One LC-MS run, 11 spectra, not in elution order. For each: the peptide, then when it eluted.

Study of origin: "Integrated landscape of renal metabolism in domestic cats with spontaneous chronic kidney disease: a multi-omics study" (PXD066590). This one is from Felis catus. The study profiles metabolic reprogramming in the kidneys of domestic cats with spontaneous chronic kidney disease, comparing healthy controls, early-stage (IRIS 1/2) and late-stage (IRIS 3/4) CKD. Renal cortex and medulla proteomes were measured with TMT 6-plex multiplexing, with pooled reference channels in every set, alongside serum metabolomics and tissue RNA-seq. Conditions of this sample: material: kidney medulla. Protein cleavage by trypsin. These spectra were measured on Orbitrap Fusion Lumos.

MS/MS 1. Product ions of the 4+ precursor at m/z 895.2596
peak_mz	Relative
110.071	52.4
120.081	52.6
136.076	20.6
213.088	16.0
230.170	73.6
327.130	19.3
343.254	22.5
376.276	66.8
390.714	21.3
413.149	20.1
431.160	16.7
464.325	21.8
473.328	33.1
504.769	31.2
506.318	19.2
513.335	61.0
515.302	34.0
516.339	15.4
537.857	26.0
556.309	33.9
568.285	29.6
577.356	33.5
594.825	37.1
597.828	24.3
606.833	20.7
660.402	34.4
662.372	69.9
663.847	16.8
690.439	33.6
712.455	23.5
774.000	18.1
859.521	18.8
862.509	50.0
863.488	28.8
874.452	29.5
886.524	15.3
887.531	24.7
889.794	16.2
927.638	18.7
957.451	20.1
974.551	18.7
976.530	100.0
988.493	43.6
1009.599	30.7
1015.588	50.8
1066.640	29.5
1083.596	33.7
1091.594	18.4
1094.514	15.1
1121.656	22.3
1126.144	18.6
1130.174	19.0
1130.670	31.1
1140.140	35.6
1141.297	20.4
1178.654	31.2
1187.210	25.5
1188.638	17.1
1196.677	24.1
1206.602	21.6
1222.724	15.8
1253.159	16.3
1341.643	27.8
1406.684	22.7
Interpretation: [TMT6plex]-EGVFPDNFAIQINELDK[TMT6plex]DFPK[TMT6plex]PK[TMT6plex]
Estimated probability: 0.99
Assignments: F immonium at 120.081; tag ion at 230.170; int PDN at 327.130; y1 at 376.276; y4²⁺ at 464.325; y2 at 473.328; b3 at 515.302; y7³⁺ at 516.339; y5²⁺ at 537.857; b4 at 662.372; y7²⁺ at 774.000; b6 at 874.452; y4 at 927.638; b7 at 988.493; y11²⁺ at 1009.599; y13-NH3²⁺ at 1121.656; y13²⁺ at 1130.174; y13²⁺ 13C at 1130.670; b9 at 1206.602
Recorded at 145.6 min

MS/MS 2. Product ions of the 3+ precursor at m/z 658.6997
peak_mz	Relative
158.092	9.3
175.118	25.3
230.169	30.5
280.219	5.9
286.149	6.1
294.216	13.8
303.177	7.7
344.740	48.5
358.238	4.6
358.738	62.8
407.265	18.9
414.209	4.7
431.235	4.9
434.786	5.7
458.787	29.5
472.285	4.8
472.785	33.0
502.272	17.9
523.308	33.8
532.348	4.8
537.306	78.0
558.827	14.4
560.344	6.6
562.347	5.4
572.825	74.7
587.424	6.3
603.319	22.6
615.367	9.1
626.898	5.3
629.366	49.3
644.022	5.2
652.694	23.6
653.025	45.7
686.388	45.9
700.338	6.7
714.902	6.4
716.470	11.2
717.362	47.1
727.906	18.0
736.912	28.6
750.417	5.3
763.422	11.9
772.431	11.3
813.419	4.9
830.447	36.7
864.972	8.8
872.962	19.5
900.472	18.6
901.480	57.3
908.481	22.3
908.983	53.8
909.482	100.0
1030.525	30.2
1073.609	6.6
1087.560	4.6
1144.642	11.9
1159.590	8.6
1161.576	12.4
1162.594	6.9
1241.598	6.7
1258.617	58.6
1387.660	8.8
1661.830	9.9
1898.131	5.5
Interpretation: [TMT6plex]-K[TMT6plex]EPMEALNTAQGAR
Estimated probability: 0.99
Assignments: y1-NH3 at 158.092; y1 at 175.118; tag ion at 230.169; y3-NH3 at 286.149; b1²⁺ at 294.216; y3 at 303.177; b2²⁺ at 358.738; b3²⁺ at 407.265; y4-NH3 at 414.209; y4 at 431.235; b4²⁺ at 472.785; y5 at 502.272; b5²⁺ at 537.306; b6²⁺ at 572.825; b1 at 587.424; y6 at 603.319; b7²⁺ at 629.366; prec-H2O³⁺ at 652.694; prec-NH3³⁺ at 653.025; b8²⁺ at 686.388; y7-NH3 at 700.338; b2 at 716.470; y7 at 717.362; b9-H2O²⁺ at 727.906; b9²⁺ at 736.912; b10-H2O²⁺ at 763.422; b10²⁺ at 772.431; y8-NH3 at 813.419; y8 at 830.447; b12²⁺ at 864.972; y9 at 901.480; y10 at 1030.525; b5 at 1073.609; b6 at 1144.642; y11 at 1161.576; y12-NH3 at 1241.598; y12 at 1258.617; y13 at 1387.660
Recorded at 36.4 min

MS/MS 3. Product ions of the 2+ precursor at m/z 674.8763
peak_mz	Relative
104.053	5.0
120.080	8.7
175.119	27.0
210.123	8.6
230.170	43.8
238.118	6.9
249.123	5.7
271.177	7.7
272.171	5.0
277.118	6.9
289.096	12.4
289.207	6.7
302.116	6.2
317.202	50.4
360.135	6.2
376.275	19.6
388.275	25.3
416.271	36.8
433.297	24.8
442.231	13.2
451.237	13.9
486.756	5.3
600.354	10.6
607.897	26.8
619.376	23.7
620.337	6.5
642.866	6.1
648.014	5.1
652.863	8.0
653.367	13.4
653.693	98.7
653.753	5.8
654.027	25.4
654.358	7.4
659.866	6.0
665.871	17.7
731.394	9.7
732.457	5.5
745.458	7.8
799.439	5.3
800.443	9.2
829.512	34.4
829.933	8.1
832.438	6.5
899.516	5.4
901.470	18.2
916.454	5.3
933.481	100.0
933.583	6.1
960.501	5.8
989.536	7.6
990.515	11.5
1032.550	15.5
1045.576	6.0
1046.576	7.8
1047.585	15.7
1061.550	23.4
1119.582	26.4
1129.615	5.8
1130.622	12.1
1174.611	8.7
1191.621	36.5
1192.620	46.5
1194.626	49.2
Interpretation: [TMT6plex]-SVPSMTSAALR
Estimated probability: 0.99
Assignments: M immonium at 104.053; y1 at 175.119; tag ion at 230.170; y2-NH3 at 271.177; a1 at 289.207; b1 at 317.202; a2 at 388.275; b2 at 416.271; b4 at 600.354; prec-H2O²⁺ at 665.871; b5 at 731.394; b6 at 832.438; b7-H2O at 901.470; y9-NH3 at 916.454; y9 at 933.481; b8 at 990.515; y10 at 1032.550; b9 at 1061.550
Recorded at 53.6 min

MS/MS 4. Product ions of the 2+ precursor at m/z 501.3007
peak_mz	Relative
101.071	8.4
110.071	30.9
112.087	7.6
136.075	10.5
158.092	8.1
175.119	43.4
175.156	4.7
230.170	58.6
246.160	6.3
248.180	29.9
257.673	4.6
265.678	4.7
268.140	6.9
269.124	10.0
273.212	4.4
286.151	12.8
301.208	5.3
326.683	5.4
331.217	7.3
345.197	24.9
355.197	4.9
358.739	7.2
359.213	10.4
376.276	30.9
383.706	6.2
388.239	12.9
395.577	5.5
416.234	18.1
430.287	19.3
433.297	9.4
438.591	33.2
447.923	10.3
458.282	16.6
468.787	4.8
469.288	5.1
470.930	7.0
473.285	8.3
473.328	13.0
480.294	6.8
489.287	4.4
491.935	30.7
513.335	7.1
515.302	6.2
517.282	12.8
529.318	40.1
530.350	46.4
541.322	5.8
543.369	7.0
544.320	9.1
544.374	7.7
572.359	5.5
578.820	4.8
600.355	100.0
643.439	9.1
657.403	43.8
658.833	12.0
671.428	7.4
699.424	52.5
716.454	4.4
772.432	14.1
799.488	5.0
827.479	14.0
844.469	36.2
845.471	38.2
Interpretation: [TMT6plex]-DLAAVQR
Estimated probability: 0.99
Assignments: Q immonium at 101.071; R-NH3 immonium at 112.087; y1-NH3 at 158.092; y1 at 175.119; tag ion at 230.170; y2-NH3 at 286.151; b1 at 345.197; a2 at 430.287; b2 at 458.282; y4 at 473.285; b3 at 529.318; y5 at 544.320; a4 at 572.359; b4 at 600.355; y6 at 657.403; a5 at 671.428; b5 at 699.424; a6 at 799.488; b6 at 827.479
Recorded at 26.5 min

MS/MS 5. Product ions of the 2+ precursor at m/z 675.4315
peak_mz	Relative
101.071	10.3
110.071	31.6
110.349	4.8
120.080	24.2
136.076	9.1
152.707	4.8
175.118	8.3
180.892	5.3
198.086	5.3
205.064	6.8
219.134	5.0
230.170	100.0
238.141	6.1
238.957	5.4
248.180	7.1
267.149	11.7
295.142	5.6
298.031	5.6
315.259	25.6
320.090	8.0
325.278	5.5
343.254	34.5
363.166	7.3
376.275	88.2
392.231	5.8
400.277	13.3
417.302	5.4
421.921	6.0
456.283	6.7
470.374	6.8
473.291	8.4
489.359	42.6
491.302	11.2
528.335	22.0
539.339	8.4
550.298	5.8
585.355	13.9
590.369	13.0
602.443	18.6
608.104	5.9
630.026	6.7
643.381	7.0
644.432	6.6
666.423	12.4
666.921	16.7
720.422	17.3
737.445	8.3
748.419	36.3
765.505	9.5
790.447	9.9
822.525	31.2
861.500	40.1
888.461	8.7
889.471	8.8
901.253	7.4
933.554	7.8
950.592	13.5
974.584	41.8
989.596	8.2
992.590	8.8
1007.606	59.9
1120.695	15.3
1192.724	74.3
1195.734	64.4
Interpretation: [TMT6plex]-IGQGYLIK[TMT6plex]
Estimated probability: 0.99
Assignments: Q immonium at 101.071; Y immonium at 136.076; tag ion at 230.170; a1 at 315.259; b1 at 343.254; y1 at 376.275; b2 at 400.277; y2 at 489.359; b3 at 528.335; b4 at 585.355; y3 at 602.443; prec-H2O²⁺ at 666.423; prec-NH3²⁺ at 666.921; a5 at 720.422; b5 at 748.419; y4 at 765.505; y5 at 822.525; b6 at 861.500; y6-NH3 at 933.554; y6 at 950.592; b7 at 974.584; y7 at 1007.606
Recorded at 94.3 min

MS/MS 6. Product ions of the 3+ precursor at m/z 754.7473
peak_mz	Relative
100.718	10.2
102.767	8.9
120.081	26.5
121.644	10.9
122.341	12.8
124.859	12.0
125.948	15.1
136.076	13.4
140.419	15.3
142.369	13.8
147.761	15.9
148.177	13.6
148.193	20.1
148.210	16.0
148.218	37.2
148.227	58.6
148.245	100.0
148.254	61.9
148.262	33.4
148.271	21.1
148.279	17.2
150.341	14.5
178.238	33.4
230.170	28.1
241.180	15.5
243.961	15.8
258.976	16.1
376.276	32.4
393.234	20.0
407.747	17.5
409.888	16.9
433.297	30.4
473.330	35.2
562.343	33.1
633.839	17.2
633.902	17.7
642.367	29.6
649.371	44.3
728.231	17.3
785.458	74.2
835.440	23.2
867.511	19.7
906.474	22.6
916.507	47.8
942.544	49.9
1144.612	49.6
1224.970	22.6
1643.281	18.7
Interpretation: [TMT6plex]-AIIEEMLDVLEQSEGK[TMT6plex]
Estimated probability: 0.99
Assignments: tag ion at 230.170; y1 at 376.276; y2 at 433.297; y3 at 562.343; y4 at 649.371; b5 at 785.458; y6 at 906.474; b6 at 916.507; b8 at 1144.612
Recorded at 166.9 min

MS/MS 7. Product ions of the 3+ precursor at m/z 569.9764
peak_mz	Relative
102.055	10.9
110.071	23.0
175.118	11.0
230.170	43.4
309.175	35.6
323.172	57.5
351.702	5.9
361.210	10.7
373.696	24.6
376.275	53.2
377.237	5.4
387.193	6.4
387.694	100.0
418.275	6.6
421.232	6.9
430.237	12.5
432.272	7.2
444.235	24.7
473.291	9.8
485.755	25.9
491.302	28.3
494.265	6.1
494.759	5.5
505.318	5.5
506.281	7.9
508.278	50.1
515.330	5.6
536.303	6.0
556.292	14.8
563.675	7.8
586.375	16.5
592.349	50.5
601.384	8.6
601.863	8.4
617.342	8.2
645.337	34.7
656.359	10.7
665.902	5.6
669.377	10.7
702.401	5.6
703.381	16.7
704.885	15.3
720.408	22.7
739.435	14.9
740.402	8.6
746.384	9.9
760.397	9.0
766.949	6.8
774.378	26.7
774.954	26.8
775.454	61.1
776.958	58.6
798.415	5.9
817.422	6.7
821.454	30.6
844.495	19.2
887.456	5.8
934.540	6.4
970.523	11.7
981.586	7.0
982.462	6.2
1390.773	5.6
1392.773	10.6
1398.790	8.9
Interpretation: [TMT6plex]-MFHELTQTDK[TMT6plex]
Estimated probability: 0.99
Assignments: E immonium at 102.055; H immonium at 110.071; tag ion at 230.170; b3²⁺ at 323.172; y4-H2O²⁺ at 351.702; b1 at 361.210; y1 at 376.275; b4²⁺ at 387.694; b5²⁺ at 444.235; y2-H2O at 473.291; b6-H2O²⁺ at 485.755; y2 at 491.302; b6²⁺ at 494.759; b2 at 508.278; y3 at 592.349; a3 at 617.342; b3 at 645.337; y4-H2O at 702.401; y4-NH3 at 703.381; y4 at 720.408; a4 at 746.384; b4 at 774.378; y5 at 821.454; b5 at 887.456; y6 at 934.540
Recorded at 53.7 min

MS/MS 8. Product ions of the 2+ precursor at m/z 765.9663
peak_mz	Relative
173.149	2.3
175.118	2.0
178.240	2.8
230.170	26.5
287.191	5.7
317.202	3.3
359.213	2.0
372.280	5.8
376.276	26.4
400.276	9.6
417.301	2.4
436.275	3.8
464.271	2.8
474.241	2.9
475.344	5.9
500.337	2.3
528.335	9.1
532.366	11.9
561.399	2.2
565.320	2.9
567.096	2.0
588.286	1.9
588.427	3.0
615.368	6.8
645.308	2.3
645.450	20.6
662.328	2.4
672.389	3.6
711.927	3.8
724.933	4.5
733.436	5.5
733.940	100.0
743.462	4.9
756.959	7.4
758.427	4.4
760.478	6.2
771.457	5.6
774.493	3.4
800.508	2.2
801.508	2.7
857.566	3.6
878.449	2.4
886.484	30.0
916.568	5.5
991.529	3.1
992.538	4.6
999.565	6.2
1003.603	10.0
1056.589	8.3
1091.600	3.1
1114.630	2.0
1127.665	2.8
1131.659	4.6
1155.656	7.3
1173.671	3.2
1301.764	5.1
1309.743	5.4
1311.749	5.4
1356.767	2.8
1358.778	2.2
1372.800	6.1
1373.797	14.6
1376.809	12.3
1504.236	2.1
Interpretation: [TMT6plex]-GLQSGVDIGVK[TMT6plex]
Estimated probability: 0.99
Assignments: tag ion at 230.170; b1 at 287.191; a2 at 372.280; y1 at 376.276; b2 at 400.276; y2 at 475.344; a3 at 500.337; b3 at 528.335; y3 at 532.366; b4 at 615.368; y4 at 645.450; b5 at 672.389; a6 at 743.462; prec-H2O²⁺ at 756.959; y5 at 760.478; b6 at 771.457; b7 at 886.484; y7 at 916.568; b8 at 999.565; y8 at 1003.603; b9 at 1056.589; y9-NH3 at 1114.630; a10 at 1127.665; y9 at 1131.659; b10 at 1155.656
Recorded at 80.5 min

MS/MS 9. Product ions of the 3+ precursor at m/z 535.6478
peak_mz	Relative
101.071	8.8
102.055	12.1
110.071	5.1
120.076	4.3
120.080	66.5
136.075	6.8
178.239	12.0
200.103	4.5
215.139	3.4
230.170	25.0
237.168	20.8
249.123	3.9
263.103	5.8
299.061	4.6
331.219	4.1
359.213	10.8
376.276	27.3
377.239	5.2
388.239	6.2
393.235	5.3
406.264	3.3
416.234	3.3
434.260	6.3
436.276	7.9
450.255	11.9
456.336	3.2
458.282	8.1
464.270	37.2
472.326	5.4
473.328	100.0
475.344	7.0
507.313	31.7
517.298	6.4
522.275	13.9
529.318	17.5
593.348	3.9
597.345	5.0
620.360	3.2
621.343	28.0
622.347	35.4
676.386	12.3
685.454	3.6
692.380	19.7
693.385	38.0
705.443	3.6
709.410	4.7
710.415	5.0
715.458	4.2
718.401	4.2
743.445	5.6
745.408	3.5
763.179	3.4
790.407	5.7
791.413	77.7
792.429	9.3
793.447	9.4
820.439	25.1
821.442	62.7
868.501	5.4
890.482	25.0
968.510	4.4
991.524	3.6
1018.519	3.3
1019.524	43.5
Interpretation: [TMT6plex]-EVAFDVEIPK[TMT6plex]
Estimated probability: 0.99
Assignments: E immonium at 102.055; F immonium at 120.080; tag ion at 230.170; y2²⁺ at 237.168; int FD at 263.103; a1 at 331.219; b1 at 359.213; y1 at 376.276; b2 at 458.282; y2 at 473.328; b3 at 529.318; b4 at 676.386; y4 at 715.458; b5 at 791.413; b6 at 890.482; a7 at 991.524; b7 at 1019.524
Recorded at 127.5 min

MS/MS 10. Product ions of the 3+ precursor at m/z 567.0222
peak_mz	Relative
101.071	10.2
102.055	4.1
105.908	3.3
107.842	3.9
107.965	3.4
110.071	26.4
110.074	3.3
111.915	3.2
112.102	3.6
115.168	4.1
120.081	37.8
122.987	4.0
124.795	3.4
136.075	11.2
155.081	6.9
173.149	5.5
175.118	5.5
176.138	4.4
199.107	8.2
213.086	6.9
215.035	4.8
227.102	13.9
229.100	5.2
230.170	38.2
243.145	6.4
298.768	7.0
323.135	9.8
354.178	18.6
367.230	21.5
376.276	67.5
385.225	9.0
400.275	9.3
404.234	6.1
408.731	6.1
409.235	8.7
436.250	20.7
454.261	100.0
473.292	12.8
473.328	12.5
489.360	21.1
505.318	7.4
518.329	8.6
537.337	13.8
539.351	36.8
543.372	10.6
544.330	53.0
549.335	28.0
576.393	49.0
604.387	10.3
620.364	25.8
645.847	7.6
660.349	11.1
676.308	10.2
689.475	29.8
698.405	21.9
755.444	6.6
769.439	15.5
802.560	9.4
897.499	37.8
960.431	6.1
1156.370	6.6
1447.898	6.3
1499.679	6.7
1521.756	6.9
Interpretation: [TMT6plex]-SGVAPGAQILSIK[TMT6plex]
Estimated probability: 0.99
Assignments: Q immonium at 101.071; tag ion at 230.170; int PGAQ at 354.178; y1 at 376.276; b3 at 473.292; y2 at 489.360; b4 at 544.330; y3 at 576.393; y4 at 689.475; b6 at 698.405; b7 at 769.439; y5 at 802.560; b8 at 897.499
Recorded at 111.9 min

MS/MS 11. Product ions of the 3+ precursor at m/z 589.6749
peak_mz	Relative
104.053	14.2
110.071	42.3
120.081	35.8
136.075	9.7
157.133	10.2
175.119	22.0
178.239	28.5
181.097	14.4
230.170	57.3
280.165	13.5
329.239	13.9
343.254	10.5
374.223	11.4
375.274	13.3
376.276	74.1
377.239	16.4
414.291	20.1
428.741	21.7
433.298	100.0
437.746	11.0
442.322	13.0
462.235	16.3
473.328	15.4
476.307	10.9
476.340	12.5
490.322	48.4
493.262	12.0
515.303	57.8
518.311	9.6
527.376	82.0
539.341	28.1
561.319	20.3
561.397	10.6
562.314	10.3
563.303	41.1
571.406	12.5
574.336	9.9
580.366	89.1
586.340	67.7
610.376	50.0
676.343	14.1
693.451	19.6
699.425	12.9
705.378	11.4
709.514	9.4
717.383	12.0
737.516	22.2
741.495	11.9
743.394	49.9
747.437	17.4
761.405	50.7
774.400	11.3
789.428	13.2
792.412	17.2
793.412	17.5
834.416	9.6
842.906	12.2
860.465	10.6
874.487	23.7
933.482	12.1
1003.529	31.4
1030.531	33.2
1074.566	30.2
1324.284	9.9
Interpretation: [TMT6plex]-GFEPTLEALFGK[TMT6plex]
Estimated probability: 0.99
Assignments: F immonium at 120.081; tag ion at 230.170; y1 at 376.276; y2 at 433.298; b3 at 563.303; y3 at 580.366; y4 at 693.451; b5-H2O at 743.394; b5 at 761.405; b6 at 874.487; b7 at 1003.529; b8 at 1074.566
Recorded at 153.5 min